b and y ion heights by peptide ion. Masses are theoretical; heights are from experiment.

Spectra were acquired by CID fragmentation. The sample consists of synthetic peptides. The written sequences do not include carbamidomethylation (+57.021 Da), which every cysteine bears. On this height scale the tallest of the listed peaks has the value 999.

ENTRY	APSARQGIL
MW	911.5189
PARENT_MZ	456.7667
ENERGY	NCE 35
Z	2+
Peak m/z,intensity,Annotation
421.248,999,y(8)^2
391.219,759,b(8)^2
744.436,380,y(7)
781.432,190,b(8)
483.267,80,b(5)
586.367,80,y(5)
169.097,70,b(2)
657.404,70,y(6)
668.347,70,b(7)
372.722,60,y(7)^2
611.326,40,b(6)
245.186,30,y(2)
256.129,30,b(3)
430.266,30,y(4)
132.102,20,y(1)
327.166,20,b(4)
334.677,20,b(7)^2
841.489,20,y(8)
$$$$

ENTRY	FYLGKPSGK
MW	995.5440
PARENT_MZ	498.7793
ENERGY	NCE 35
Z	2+
Peak m/z,intensity,Annotation
686.420,999,y(7)
573.336,490,y(6)
311.139,440,b(2)
343.713,230,y(7)^2
425.727,200,b(8)^2
388.219,130,y(4)
424.223,70,b(3)
481.245,50,b(4)
516.314,30,y(5)
849.483,30,y(8)
850.446,30,b(8)
609.340,20,b(5)
$$$$

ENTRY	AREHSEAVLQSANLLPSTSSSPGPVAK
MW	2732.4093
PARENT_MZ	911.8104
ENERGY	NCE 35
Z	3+
Peak m/z,intensity,Annotation
810.429,999,b(15)^2
1114.574,579,y(12)
753.887,360,b(14)^2
1227.658,80,y(13)
880.427,60,b(8)
902.471,60,b(17)^2
1083.543,60,b(21)^2
557.791,50,y(12)^2
568.345,40,y(6)
697.345,40,b(13)^2
742.409,30,y(8)
829.441,30,y(9)
858.955,30,b(16)^2
1040.027,30,b(20)^2
1619.850,30,b(15)
614.333,20,y(13)^2
655.377,20,y(7)
930.489,20,y(10)
993.511,20,b(9)
996.511,20,b(19)^2
1017.521,20,y(11)
1121.570,20,b(10)
1258.641,20,b(25)^2
1294.159,20,b(26)^2
640.323,10,b(12)^2
727.896,10,y(15)^2
806.931,10,y(17)^2
870.960,10,y(18)^2
1454.785,10,y(15)
$$$$

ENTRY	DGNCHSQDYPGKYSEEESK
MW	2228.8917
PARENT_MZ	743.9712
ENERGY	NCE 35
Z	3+
Peak m/z,intensity,Annotation
658.804,999,y(11)^2
914.306,739,b(8)
1077.369,420,b(9)
871.368,340,y(7)
577.272,330,y(10)^2
999.463,270,y(8)
823.863,250,y(14)^2
708.305,210,y(6)
892.392,210,y(15)^2
1153.537,160,y(10)
680.273,150,b(12)^2
972.407,130,y(16)^2
671.220,110,b(6)
716.317,110,y(12)^2
799.279,100,b(7)
1042.400,90,b(18)^2
1056.484,90,y(9)
1057.940,80,y(18)^2
234.145,70,y(2)
500.235,70,y(8)^2
584.188,60,b(5)
934.363,60,b(16)^2
363.187,50,y(3)
492.230,50,y(4)
869.842,50,b(15)^2
447.129,40,b(4)
528.746,40,y(9)^2
621.273,40,y(5)
780.347,40,y(13)^2
1231.443,40,b(11)
457.656,30,b(8)^2
587.715,30,b(10)^2
616.225,30,b(11)^2
287.099,20,b(3)
311.140,20,y(5)^2
336.114,20,b(6)^2
761.804,20,b(13)^2
1029.429,20,y(17)^2
539.188,10,b(9)^2
$$$$

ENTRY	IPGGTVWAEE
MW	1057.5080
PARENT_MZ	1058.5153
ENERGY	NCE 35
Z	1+
Peak m/z,intensity,Annotation
911.462,999,b(9)
782.420,669,b(8)
945.431,629,y(9)
711.382,360,b(7)
525.303,310,b(6)
534.219,140,y(4)
848.378,120,y(8)
426.235,50,b(5)
633.288,50,y(5)
734.336,30,y(6)
791.357,20,y(7)
$$$$

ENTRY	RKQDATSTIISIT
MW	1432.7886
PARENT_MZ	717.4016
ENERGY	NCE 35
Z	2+
Peak m/z,intensity,Annotation
657.872,999,b(12)^2
601.330,699,b(11)^2
557.814,330,b(10)^2
1001.537,250,b(9)
501.272,170,b(9)^2
1114.621,170,b(10)
528.289,130,b(4)
700.374,130,b(6)
433.266,70,y(4)
599.326,50,b(5)
787.406,50,b(7)
888.453,50,b(8)
1201.654,40,b(11)
444.730,30,b(8)^2
546.350,30,y(5)
320.182,20,y(3)
413.262,20,b(3)
639.351,20,y(12)^2
647.397,20,y(6)
906.514,20,y(9)
233.150,10,y(2)
$$$$

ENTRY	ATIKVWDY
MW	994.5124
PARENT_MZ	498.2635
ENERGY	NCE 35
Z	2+
Peak m/z,intensity,Annotation
814.446,999,b(7)
823.435,539,y(6)
699.419,450,b(6)
182.081,380,y(1)
297.108,370,y(2)
710.351,260,y(5)
513.340,180,b(5)
483.187,160,y(3)
173.092,120,b(2)
407.727,100,b(7)^2
412.221,100,y(6)^2
462.745,70,y(7)^2
582.256,70,y(4)
414.271,50,b(4)
286.176,30,b(3)
$$$$